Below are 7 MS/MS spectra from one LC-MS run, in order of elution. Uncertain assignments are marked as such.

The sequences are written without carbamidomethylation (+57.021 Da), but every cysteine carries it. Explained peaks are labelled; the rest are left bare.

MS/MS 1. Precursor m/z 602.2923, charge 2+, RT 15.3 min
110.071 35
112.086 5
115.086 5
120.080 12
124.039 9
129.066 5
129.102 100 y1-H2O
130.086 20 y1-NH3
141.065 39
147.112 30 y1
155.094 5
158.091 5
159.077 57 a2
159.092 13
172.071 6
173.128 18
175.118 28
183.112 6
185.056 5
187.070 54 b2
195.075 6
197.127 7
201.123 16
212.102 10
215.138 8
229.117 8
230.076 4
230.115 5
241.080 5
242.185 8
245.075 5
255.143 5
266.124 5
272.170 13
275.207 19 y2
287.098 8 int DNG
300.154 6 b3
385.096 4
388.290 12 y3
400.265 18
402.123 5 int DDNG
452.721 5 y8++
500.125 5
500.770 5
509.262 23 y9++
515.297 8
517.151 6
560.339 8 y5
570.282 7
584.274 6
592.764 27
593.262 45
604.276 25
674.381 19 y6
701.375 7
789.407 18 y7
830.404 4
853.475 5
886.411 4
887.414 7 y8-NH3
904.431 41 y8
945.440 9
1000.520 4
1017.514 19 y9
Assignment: GELDDNGDLKK (prob. 99%)
Formula: C49H82N14O21
Mass error: -6.5 ppm
Intensity explained: 48%
Backbone bonds with an ion: 8 of 10
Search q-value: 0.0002

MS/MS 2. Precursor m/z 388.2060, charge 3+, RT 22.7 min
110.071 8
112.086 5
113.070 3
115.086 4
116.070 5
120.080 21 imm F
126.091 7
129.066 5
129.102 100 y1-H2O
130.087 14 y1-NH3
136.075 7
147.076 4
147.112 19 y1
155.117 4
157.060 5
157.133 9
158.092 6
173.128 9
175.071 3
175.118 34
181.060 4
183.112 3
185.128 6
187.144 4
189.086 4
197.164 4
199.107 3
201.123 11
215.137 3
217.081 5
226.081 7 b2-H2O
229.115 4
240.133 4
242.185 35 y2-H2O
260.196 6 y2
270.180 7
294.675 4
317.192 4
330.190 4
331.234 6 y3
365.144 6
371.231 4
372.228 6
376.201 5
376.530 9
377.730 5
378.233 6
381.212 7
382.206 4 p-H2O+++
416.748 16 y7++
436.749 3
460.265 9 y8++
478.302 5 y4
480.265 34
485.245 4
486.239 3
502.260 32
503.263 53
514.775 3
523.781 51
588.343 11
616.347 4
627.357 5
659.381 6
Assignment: ENSPEKFALK (prob. 99%)
Formula: C52H83N13O17
Mass error: -5.9 ppm
Intensity explained: 35%
Backbone bonds with an ion: 6 of 9
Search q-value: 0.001

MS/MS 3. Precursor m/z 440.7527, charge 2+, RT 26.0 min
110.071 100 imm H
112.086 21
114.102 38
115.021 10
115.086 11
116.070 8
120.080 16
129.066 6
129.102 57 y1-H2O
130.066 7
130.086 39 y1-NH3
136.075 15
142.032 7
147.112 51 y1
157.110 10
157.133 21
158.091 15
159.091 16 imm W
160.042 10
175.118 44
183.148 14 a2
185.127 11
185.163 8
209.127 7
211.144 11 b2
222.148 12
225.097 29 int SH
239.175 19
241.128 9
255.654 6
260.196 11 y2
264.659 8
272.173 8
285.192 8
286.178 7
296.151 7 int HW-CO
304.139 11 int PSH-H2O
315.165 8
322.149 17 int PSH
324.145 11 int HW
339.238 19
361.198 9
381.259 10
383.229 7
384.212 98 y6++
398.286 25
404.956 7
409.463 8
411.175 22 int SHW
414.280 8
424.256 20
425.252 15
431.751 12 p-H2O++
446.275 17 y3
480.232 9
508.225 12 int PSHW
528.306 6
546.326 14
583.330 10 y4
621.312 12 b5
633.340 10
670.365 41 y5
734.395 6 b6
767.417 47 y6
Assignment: LPSHWLK (prob. 99%)
Formula: C43H65N11O9
Mass error: -6.6 ppm
Intensity explained: 56%
Backbone bonds with an ion: 6 of 6
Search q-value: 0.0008

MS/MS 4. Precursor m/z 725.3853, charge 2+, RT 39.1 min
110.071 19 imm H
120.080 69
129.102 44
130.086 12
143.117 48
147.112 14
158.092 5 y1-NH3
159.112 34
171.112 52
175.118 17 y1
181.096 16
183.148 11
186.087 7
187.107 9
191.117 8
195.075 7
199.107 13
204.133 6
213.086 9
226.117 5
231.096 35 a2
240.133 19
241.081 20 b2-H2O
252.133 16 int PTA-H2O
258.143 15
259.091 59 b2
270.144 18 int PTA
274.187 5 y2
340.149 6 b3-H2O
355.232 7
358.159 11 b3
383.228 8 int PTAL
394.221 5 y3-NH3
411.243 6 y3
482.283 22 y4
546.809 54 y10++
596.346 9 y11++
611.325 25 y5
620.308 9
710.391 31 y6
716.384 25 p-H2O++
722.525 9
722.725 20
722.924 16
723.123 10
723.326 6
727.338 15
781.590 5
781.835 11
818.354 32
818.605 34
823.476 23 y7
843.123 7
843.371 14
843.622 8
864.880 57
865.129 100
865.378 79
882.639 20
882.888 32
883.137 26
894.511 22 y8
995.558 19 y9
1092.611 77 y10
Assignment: EEVPTALVEAHVR (prob. 99%)
Formula: C63H104N18O21
Mass error: -4.3 ppm
Intensity explained: 37%
Backbone bonds with an ion: 11 of 12
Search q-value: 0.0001

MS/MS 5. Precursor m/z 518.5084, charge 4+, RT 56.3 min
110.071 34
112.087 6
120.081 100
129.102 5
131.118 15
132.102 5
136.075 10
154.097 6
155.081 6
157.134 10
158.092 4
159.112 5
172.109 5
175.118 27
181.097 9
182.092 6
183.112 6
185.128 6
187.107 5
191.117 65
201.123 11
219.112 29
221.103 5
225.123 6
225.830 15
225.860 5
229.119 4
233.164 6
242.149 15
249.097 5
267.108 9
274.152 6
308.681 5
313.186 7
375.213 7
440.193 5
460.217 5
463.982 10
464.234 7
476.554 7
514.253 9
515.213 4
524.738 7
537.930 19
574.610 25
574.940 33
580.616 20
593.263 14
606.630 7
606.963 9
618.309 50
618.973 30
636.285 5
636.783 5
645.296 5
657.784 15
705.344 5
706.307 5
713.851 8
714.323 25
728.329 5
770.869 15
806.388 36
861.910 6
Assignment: unknown

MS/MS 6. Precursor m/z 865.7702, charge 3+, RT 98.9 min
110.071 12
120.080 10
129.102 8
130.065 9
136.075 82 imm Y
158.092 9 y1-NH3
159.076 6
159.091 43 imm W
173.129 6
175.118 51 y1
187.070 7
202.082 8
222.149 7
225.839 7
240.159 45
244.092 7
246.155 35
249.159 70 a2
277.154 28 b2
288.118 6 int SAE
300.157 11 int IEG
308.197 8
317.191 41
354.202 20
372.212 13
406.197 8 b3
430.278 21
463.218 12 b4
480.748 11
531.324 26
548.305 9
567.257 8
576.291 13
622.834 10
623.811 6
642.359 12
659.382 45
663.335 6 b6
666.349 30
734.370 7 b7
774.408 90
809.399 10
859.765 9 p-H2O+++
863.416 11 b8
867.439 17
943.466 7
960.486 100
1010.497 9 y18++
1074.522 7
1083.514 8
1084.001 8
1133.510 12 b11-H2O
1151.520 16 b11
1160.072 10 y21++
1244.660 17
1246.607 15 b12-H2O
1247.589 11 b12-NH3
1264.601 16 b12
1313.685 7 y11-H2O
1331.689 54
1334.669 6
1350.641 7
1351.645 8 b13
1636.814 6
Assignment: YIEGLSAESNSISKWDQTLAARR (prob. 99%)
Formula: C112H179N33O38
Mass error: -7.7 ppm
Intensity explained: 37%
Backbone bonds with an ion: 11 of 22
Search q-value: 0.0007

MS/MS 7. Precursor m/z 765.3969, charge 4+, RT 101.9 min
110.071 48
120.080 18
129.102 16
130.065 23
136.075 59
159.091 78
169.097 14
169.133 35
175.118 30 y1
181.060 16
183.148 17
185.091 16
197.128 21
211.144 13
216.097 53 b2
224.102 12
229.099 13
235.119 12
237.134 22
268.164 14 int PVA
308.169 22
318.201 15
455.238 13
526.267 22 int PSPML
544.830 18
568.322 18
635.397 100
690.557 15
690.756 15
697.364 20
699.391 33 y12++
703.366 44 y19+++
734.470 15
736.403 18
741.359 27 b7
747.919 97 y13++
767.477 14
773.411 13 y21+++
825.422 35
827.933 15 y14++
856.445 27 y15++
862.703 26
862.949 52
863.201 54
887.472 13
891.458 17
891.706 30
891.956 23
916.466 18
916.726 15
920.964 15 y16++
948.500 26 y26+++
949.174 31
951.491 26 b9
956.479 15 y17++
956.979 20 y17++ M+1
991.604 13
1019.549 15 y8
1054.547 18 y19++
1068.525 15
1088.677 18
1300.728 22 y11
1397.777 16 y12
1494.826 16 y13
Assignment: SQPSPMLPLPVAEGCPPPALTEEMLLKR (prob. 90%)
Formula: C135H224N34O40S3
Mass error: -3.8 ppm
Intensity explained: 34%
Backbone bonds with an ion: 12 of 27
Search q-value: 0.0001

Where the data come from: Organism: Homo sapiens. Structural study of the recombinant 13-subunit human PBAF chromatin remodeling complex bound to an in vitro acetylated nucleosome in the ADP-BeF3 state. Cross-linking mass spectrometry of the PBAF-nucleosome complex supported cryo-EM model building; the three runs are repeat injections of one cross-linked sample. PBAF (expressed in Expi293F cells) mixed 1:1 with acetylated nucleosome plus ADP-BeF3, cross-linked with DSS, acetone precipitated, reduced, alkylated, trypsin digested, C18 desalted; EASY-nLC, Q Exactive DDA, pLink2 analysis. Sample details: strain: Expi293F; material: purified recombinant PBAF complex bound to acetylated nucleosome; treatment: DSS cross-linking with ADP-BeF3. Enzyme: trypsin. Acquisition details: instrument Q Exactive, fragmentation HCD.